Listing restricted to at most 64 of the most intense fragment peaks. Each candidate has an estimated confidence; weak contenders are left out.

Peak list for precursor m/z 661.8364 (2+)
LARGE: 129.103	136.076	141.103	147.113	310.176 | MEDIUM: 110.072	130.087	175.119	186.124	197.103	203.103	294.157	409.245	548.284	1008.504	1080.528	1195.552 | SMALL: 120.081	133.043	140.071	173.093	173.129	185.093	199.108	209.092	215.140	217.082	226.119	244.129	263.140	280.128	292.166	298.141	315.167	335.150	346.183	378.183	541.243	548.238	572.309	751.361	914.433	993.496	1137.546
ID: [Carbamidomethyl]-KESYSVYVYK [85%]
Chemical formula: C62H91N13O19
Calculated monoisotopic mass: 1321.6554 Da
Bonds covered: 6 of 9
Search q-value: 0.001
Order not shown by the fragments: S3-V6
Fragment annotation: y1-H2O (129.103); y1-NH3 (130.087); imm(Y) (136.076); y1 (147.113); b1 (186.124); internal ES (217.082); internal VY (263.140); y2-H2O (292.166); b2-NH3 (298.141); y2 (310.176); b2 (315.167); y3 (409.245); b4-NH3 (548.238); y4 (572.309); b6 (751.361); b7 (914.433); y8 (1008.504); y9 (1137.546)

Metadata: The sample under study is from Homo sapiens. Sputum solubilised with DTT in PBS, centrifuged; RapiGest, iodoacetamide alkylation, trypsin digestion, Evotip C18 desalting; label-free nano-LC-MS/MS on Q Exactive HF, 35 min gradient, data-dependent top-16 HCD, positive mode. Experimental condition: material: sputum. The proteins underwent trypsin digestion. Tandem mass spectra were obtained on Q Exactive HF.